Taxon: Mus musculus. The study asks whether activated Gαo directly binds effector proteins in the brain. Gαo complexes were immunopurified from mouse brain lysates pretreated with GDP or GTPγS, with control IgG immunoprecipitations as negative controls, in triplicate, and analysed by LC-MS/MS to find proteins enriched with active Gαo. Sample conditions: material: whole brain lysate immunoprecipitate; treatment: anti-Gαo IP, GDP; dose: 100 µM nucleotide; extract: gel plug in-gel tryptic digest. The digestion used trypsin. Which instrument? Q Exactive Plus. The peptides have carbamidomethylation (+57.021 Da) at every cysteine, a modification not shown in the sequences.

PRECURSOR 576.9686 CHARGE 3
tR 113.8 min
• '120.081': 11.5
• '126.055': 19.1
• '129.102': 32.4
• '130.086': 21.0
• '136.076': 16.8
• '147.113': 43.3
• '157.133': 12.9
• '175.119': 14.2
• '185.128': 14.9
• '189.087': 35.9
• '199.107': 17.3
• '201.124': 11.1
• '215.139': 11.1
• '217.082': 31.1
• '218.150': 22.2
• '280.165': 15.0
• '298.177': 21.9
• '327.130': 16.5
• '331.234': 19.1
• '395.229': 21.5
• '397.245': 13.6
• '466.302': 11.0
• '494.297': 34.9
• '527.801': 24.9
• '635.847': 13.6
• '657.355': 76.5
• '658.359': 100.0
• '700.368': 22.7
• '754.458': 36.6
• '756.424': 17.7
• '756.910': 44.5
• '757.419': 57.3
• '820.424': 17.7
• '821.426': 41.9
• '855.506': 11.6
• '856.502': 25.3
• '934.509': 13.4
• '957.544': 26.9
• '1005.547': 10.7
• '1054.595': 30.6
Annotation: 175.119 [y1+ +R]; 635.847 [y10++]; 700.368 [y11++ +E]; 756.910 [y12++ +L]; 821.426 [y13++ +E]; 217.082 [b2+ +SE]; 189.087 [a2+]
Best candidate: SELEQLRQEAEQLR (90%)
Theoretical neutral mass: 1727.8802 Da | Precursor mass error: +2.2 ppm | Bonds covered: 5 of 13 | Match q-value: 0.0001 | Measured neutral mass: 1727.884 Da | Stretches of unproven order: Q5-L13